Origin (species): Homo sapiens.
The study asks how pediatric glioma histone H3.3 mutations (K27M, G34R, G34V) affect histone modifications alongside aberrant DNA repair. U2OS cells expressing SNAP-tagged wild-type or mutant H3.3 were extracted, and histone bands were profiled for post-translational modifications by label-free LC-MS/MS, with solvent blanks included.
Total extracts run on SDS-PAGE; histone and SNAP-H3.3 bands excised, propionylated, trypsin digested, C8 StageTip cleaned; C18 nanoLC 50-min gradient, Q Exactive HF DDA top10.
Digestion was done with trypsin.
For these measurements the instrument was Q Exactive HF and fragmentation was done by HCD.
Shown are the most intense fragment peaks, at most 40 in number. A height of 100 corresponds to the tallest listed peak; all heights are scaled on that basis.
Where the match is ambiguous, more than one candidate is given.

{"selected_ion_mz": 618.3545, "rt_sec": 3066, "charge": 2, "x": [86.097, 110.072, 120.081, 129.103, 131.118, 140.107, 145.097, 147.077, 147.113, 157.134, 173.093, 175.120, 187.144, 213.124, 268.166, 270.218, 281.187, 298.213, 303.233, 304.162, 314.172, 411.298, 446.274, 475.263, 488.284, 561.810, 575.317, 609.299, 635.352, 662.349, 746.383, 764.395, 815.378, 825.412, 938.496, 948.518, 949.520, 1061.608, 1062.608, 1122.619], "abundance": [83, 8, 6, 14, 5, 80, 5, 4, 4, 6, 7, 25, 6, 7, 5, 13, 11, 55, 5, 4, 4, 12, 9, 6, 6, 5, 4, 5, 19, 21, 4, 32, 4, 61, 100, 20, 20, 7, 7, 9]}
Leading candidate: IK(+56.03)LYSESLAR
Chance of being right: 90%
Modified residues: propionylation on K2
Elemental formula: C56H94N14O17
Error: +1.9 ppm
Share of listed intensity explained: 58%
Cleavages seen: 7 of 9
Order not shown by the fragments: S7-A9
Fragment matches: [(86.097, "imm(L/I)"), (175.120, "y1"), (270.218, "a2"), (281.187, "b2-NH3"), (298.213, "b2"), (411.298, "b3"), (446.274, "y4"), (561.810, "y9++"), (575.317, "y5"), (662.349, "y6"), (825.412, "y7"), (938.496, "y8"), (1122.619, "y9")]